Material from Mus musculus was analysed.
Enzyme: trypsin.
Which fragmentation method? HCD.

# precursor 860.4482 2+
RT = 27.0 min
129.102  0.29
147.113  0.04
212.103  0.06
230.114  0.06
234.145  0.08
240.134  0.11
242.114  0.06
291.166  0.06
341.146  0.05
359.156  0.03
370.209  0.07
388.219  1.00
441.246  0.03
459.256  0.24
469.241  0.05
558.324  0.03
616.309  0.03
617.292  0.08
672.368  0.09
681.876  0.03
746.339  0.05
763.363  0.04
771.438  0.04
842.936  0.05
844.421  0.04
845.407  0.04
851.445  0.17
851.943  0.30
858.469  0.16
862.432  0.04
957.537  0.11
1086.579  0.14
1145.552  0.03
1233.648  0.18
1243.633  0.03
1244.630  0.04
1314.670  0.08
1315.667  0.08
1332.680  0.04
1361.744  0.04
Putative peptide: QTEKFEVSVNVAPGSK
Confidence: 99%
Molecular formula: C75H122N20O26; Precursor error: -1.2 ppm; Intensity explained: 96%; Bond coverage: 14 of 15; Protein match: Inter alpha-trypsin inhibitor, heavy chain 4 (Itih4, A6X935); Species: Mus musculus; Residues the ladder does not order: Q1-T2
Assigned peaks: y1-H2O (129.102), y1 (147.113), b2-H2O (212.103), b2 (230.114), y2 (234.145), int PGS (242.114), y3 (291.166), b3-H2O (341.146), b3 (359.156), y4-H2O (370.209), y4 (388.219), y5-H2O (441.246), y5 (459.256), b4-H2O (469.241), y6 (558.324), b5-H2O (616.309), b5-NH3 (617.292), y7 (672.368), b6-NH3 (746.339), b6 (763.363), y8 (771.438), b7-H2O (844.421), b7-NH3 (845.407), prec-H2O++ (851.445), prec-NH3++ (851.943), y9 (858.469), b7 (862.432), y10 (957.537), y11 (1086.579), b10-NH3 (1145.552), y12 (1233.648), b11-H2O (1243.633), b11-H2O M+1 (1244.630), b12-H2O (1314.670), b12-H2O M+1 (1315.667), b12 (1332.680), y13 (1361.744)